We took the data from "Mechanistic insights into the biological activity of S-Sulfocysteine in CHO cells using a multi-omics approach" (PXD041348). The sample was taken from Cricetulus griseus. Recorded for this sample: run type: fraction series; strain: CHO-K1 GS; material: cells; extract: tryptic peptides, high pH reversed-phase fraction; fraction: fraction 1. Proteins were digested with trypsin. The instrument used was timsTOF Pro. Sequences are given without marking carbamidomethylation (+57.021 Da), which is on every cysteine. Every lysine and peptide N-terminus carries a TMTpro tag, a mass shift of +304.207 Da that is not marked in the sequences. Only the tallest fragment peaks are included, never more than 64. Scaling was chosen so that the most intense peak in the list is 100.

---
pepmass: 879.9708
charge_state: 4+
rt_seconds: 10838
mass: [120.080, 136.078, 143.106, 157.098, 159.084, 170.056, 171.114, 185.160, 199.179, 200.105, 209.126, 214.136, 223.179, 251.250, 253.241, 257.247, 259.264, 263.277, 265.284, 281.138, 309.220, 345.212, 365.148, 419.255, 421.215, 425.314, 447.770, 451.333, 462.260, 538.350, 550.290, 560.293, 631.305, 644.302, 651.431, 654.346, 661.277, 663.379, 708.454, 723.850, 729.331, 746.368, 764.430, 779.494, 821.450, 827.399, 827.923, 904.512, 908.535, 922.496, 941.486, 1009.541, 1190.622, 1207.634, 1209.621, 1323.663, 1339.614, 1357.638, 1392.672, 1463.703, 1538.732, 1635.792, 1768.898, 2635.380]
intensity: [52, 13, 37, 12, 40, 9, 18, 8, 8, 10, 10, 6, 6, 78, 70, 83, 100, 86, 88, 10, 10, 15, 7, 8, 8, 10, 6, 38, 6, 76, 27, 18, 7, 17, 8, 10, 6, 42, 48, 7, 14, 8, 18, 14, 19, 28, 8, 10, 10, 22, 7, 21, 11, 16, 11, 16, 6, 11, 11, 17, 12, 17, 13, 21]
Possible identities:
  MNITKGGLVLFSANSNSSCM[Oxidation]ELSK: 0.90
Modifications: oxidation on M20
Calculated mass: 3515.8608 Da
Mass error: -1.9 ppm
Bond coverage: 6 of 23
Neutral mass: 3515.854 Da
Order not fixed by the main ion series: M1-N2, K5-N16, S17-E21, S23-K24
Annotated peaks: imm. F = 120.08, y2 = 538.35, b2 = 550.29, y8++ = 631.31, y3 = 651.43, b3 = 663.38, b4 = 764.43, y9-H2O = 1357.64